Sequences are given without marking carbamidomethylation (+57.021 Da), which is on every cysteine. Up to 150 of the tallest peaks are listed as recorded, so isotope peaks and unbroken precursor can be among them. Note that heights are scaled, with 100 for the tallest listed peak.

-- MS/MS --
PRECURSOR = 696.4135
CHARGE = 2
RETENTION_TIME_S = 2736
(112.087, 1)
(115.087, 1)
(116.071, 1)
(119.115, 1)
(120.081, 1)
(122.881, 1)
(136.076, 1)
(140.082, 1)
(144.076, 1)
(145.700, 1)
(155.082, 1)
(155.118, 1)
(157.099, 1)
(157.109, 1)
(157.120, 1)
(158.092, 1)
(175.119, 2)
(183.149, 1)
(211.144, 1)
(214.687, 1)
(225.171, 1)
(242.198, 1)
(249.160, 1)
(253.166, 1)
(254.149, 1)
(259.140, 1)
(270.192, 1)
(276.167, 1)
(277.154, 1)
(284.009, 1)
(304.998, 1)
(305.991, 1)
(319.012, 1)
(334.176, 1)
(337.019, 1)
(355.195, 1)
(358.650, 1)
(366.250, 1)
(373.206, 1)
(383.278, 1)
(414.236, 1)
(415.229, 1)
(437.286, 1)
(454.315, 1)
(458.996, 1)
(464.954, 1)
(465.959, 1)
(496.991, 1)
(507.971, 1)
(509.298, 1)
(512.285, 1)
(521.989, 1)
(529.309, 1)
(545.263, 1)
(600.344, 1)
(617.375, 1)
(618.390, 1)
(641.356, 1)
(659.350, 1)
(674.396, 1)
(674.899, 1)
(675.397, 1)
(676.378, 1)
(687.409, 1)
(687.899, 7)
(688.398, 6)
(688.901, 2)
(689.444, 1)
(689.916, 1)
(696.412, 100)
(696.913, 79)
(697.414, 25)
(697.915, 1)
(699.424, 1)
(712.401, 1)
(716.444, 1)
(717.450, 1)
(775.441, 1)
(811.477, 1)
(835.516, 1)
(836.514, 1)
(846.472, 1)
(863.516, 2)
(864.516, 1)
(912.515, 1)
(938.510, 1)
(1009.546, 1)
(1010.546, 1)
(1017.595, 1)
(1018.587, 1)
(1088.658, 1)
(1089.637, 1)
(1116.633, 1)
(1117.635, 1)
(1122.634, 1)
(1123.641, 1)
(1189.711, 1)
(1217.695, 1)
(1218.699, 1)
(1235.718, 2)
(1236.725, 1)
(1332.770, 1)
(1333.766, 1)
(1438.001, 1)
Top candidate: RILAYVFPGVTR [99%]
Mods: none
Calculated mass: 1390.8085 Da
Precursor error: +2.8 ppm
Bonds covered: 10 of 11
From protein: Speriolin-like protein (SPATC1L, Q9H0A9)
Protein positions: 206-217
Taxon: Homo sapiens
Neutral mass: 1390.812 Da
Peak identities:
112.087  R-NH3 immonium
120.081  F immonium
136.076  Y immonium
155.082  internal-PG
157.099  internal-GV
157.109  y(1)-H2O
158.092  y(1)-NH3
175.119  y(1)
242.198  a(2)
253.166  b(2)-NH3
254.149  internal-PGV
259.140  y(2)-NH3
270.192  b(2)
276.167  y(2)
334.176  internal-AYV
355.195  internal-PGVT
366.250  b(3)-NH3
383.278  b(3)
415.229  y(4)-NH3
437.286  b(4)-NH3
454.315  b(4)
509.298  b(9)^2
512.285  y(5)-NH3
529.309  y(5)
600.344  b(5)-NH3
617.375  b(5)
659.350  y(6)-NH3
676.378  y(6)
687.409  parent-H2O^2
687.899  parent-NH3^2
688.398  parent-NH3^2 M+1
688.901  parent-NH3^2 M+2
696.412  parent^2
696.913  parent^2 M+1
697.414  parent^2 M+2
697.915  parent^2 M+3
699.424  b(6)-NH3
716.444  b(6)
717.450  b(6) M+1
775.441  y(7)
835.516  a(7)
836.514  a(7) M+1
863.516  b(7)
864.516  b(7) M+1
938.510  y(8)
1009.546  y(9)
1010.546  y(9) M+1
1017.595  b(9)
1122.634  y(10)
1123.641  y(10) M+1
1189.711  a(11)
1217.695  b(11)
1218.699  b(11) M+1
1235.718  y(11)
1236.725  y(11) M+1

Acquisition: In terms of species, the sample is from Homo sapiens. Enzymatic digestion was performed using trypsin. Fragment ions were generated by HCD.